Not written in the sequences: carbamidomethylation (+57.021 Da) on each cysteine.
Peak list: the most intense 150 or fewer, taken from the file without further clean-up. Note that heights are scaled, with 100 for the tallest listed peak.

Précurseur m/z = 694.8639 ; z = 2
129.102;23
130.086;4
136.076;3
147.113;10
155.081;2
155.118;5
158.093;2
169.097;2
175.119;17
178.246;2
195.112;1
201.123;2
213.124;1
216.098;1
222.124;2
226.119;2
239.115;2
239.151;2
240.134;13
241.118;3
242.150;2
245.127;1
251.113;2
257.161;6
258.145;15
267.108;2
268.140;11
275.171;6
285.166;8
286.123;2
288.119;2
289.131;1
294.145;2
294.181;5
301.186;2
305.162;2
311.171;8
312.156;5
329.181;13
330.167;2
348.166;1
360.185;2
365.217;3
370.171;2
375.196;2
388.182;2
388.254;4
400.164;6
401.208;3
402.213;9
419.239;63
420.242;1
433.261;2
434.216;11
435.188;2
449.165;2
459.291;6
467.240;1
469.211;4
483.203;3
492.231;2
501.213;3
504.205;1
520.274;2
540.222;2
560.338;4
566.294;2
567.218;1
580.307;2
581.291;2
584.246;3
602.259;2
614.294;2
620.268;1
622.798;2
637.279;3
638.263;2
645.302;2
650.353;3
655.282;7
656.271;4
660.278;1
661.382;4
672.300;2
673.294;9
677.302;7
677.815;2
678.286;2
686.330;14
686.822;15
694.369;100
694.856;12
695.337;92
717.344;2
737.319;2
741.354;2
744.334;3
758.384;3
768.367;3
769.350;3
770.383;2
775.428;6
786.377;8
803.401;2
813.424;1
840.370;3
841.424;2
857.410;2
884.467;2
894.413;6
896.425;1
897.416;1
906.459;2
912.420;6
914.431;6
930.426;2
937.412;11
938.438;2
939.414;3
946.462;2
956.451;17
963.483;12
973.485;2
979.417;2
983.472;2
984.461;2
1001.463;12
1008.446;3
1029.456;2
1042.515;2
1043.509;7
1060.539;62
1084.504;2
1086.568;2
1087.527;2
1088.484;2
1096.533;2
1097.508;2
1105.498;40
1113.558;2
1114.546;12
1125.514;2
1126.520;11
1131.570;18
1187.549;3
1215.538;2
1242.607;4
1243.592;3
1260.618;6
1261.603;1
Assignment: KEAPGMNTTALQK (prob. 99%)
Mods: none
Chemical formula: C58H101N17O20S
Mass error: +0.2 ppm
Bonds covered: 12 of 12
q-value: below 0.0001
Precursor neutral mass: 1387.713 Da
Stretches of unproven order: none
What each peak is: 1060.539 is y10, 129.102 is y1-H2O, 1131.570 is y11, 258.145 is b2, 329.181 is b3, 240.134 is b2-H2O, 1001.463 is b10, 963.483 is y9, 694.856 is parent++, 1114.546 is b11, 147.113 is y1, 311.171 is b3-H2O, 1043.509 is y10-NH3, 275.171 is y2, 257.161 is y2-H2O, 400.164 is int(PGMN), 912.420 is b9-H2O, 459.291 is y4, 775.428 is y7, 1260.618 is y12, 312.156 is b3-NH3, 560.338 is y5, 130.086 is y1-NH3, 388.254 is y3, 661.382 is y6, 1242.607 is b12, 501.213 is int(PGMNT), 1243.592 is y12-NH3, 241.118 is b2-NH3, 930.426 is b9, 566.294 is y11++, 614.294 is b6, 1042.515 is y10-H2O, 906.459 is y8, 602.259 is int(PGMNTT), 286.123 is int(PGM), 1096.533 is b11-H2O, 983.472 is b10-H2O, 226.119 is int(APG), 301.186 is a3, 946.462 is y9-NH3, 388.182 is int(NTTA), 1097.508 is b11-NH3, 492.231 is b10-H2O++, 1113.558 is y11-H2O
Likely interfering peptide: QRPAPYGADQMR, 2+, precursor 695.34. Ions: 175.119 is y1, 285.166 is b2, 434.216 is y3, 677.302 is y6, 841.424 is b8, 937.412 is y8, 956.451 is b9, 1008.446 is y9, 1105.498 is y10, 1261.603 is y11

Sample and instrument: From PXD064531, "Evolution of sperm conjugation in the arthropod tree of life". Proteins were digested with trypsin. Spectrometer: Orbitrap Fusion Lumos.